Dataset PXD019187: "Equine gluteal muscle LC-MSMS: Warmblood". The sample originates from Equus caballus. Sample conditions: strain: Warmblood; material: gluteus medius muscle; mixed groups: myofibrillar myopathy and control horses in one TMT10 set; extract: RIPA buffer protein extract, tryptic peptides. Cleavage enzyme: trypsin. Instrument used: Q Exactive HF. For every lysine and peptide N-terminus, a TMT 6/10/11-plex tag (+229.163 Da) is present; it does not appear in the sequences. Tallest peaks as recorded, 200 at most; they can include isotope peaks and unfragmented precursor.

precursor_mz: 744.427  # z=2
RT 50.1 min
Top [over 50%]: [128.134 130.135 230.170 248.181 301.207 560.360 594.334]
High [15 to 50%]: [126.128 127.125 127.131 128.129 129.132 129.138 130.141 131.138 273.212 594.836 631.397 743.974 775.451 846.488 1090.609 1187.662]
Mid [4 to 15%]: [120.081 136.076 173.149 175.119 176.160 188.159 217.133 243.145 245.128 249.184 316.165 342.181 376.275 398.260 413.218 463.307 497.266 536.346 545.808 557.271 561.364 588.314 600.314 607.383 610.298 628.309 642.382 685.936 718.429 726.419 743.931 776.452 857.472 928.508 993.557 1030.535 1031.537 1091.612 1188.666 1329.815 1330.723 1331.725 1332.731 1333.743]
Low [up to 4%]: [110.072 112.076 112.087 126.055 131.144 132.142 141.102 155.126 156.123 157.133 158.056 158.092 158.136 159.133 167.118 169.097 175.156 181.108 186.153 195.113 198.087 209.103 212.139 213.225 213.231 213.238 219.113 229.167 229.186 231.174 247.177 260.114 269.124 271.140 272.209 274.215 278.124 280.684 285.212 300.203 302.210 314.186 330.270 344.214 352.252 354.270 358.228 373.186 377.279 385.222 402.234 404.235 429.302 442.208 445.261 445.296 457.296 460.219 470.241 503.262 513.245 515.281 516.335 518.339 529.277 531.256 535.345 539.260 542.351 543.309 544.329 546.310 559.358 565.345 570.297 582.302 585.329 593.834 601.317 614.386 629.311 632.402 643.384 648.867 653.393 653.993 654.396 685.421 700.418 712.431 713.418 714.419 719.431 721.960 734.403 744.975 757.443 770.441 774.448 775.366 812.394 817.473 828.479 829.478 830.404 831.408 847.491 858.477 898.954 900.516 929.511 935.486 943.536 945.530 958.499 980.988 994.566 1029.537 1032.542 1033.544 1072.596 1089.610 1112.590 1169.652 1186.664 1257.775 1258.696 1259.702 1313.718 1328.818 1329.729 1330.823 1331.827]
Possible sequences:
1) APPFAGSAPSK, probability 0.99
Share of listed intensity explained: 73% | Cleavages seen: 10 of 10 | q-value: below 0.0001 | Precursor neutral mass: 1486.839 Da
Fragment assignments: 120.081 [imm. F], 126.128 [reporter ion], 127.125 [reporter ion], 127.131 [reporter ion], 128.129 [reporter ion], 128.134 [reporter ion], 129.132 [reporter ion], 129.138 [reporter ion], 130.135 [reporter ion], 130.141 [reporter ion], 131.138 [reporter ion], 131.144 [reporter ion], 132.142 [reporter ion isotope], 141.102 [AP-CO internal], 167.118 [PP-CO internal], 169.097 [AP internal], 195.113 [PP internal], 217.133 [PF-CO internal], 219.113 [FA internal], 230.170 [intact tag], 231.174 [intact tag isotope], 245.128 [PF internal], 273.212 [a1], 274.215 [a1 isotope], 301.207 [b1], 302.210 [b1 isotope], 316.165 [PFA internal], 342.181 [PPF internal], 373.186 [PFAG internal], 376.275 [y1], 377.279 [y1 isotope], 398.260 [b2], 413.218 [PPFA internal], 445.296 [y2-H2O], 460.219 [PFAGS internal], 463.307 [y2], 470.241 [PPFAG internal], 531.256 [PFAGSA internal], 542.351 [y3-H2O], 545.808 [y9 2+], 546.310 [y9 2+ isotope], 557.271 [PPFAGS internal], 560.360 [y3], 561.364 [y3 isotope], 585.329 [y10-H2O 2+], 594.334 [y10 2+], 594.836 [y10 2+ isotope], 614.386 [a4], 631.397 [y4], 632.402 [y4 isotope], 642.382 [b4], 643.384 [b4 isotope], 685.421 [a5], 700.418 [y5-H2O], 713.418 [b5], 714.419 [b5 isotope], 718.429 [y5], 719.431 [y5 isotope], 757.443 [y6-H2O], 770.441 [b6], 775.451 [y6], 776.452 [y6 isotope], 828.479 [y7-H2O], 829.478 [a7], 846.488 [y7], 847.491 [y7 isotope], 857.472 [b7], 858.477 [b7 isotope], 900.516 [a8], 928.508 [b8], 929.511 [b8 isotope], 993.557 [y8], 994.566 [y8 isotope], 1072.596 [y9-H2O], 1090.609 [y9], 1091.612 [y9 isotope], 1112.590 [b10], 1169.652 [y10-H2O], 1187.662 [y10], 1188.666 [y10 isotope]